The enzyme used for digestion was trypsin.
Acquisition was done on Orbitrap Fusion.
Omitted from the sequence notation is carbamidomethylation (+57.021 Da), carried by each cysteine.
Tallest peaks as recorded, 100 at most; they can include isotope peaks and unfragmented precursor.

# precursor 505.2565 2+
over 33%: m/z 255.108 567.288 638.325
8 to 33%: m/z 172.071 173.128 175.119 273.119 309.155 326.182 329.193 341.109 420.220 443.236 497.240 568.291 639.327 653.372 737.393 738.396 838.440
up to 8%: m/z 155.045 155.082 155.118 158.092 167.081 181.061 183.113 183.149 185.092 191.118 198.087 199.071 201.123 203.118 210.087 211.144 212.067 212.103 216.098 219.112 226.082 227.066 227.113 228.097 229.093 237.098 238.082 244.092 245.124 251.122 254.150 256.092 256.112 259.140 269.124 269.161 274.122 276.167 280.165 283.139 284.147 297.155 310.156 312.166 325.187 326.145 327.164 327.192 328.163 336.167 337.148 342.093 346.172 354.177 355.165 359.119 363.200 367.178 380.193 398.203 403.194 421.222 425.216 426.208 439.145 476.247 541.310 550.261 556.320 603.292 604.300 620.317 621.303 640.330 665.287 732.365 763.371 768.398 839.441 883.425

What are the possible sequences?
GNTVAFGSTR
Assignment confidence: 0.99
Not ruled out: none found

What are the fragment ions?
b2-NH3+ (155.045); y1-NH3+ (158.092); b2+ (172.071); int(TV-CO) (173.128); y1+ (175.119); int(TV-H2O) (183.113); int(AF-CO) (191.118); int(NT-H2O) (198.087); int(TV) (201.123); int(NT) (216.098); int(AF) (219.112); a3+ (245.124); b3-H2O+ (255.108); b3-NH3+ (256.092); b3-H2O+ iso1 (256.112); y2-NH3+ (259.140); b3+ (273.119); b3+ iso1 (274.122); y2+ (276.167); y5++ (284.147); y3-NH3+ (346.172); b4-H2O+ (354.177); y3+ (363.200); y4-NH3+ (403.194); y4+ (420.220); y4+ iso1 (421.222); b5-H2O+ (425.216); y5-NH3+ (550.261); y5+ (567.288); y5+ iso1 (568.291); y6-H2O+ (620.317); y6-NH3+ (621.303); y6+ (638.325); y6+ iso1 (639.327); y6+ iso2 (640.330); y7+ (737.393); y7+ iso1 (738.396); y8+ (838.440); y8+ iso1 (839.441)
Probable second peptide in the scan: QDDPLNPGR [z=2] - b2+ (244.092); y3+ (329.193); b3+ (359.119); y4+ (443.236); y5+ (556.320); y6+ (653.372); y7+ (768.398); y8+ (883.425)